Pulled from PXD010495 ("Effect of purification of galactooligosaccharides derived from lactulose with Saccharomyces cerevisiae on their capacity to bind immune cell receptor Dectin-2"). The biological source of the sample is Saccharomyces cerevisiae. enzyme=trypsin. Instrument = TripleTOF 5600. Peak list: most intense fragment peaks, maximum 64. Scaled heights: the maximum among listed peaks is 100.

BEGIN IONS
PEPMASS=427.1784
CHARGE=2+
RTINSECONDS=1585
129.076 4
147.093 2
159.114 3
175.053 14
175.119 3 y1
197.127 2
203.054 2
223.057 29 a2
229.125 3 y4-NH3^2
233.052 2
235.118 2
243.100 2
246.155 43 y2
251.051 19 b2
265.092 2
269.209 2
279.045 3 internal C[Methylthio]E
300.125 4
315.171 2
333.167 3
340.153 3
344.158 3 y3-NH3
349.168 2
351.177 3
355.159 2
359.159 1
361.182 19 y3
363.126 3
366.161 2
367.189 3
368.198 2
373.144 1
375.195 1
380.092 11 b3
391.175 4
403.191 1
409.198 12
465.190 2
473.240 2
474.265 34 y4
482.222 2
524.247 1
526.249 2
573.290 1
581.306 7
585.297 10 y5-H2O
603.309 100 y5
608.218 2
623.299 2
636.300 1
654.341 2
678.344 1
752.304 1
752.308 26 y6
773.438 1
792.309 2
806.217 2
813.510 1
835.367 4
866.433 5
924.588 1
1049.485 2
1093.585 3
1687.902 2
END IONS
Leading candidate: TC[Methylthio]EIDAR
Assignment confidence: 99%
Modifications: methylthio (MMTS) blocking on C2 | Formula: C32H56N10O13S2 | Backbone bonds with an ion: 6 of 6 | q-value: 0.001 | Protein: Mitochondrial intermembrane space cysteine motif-containing protein MIX17 (MIX17, Q03667) | Taxon: Saccharomyces cerevisiae | Observed mass: 852.342 Da | Residues whose order the peaks leave open: none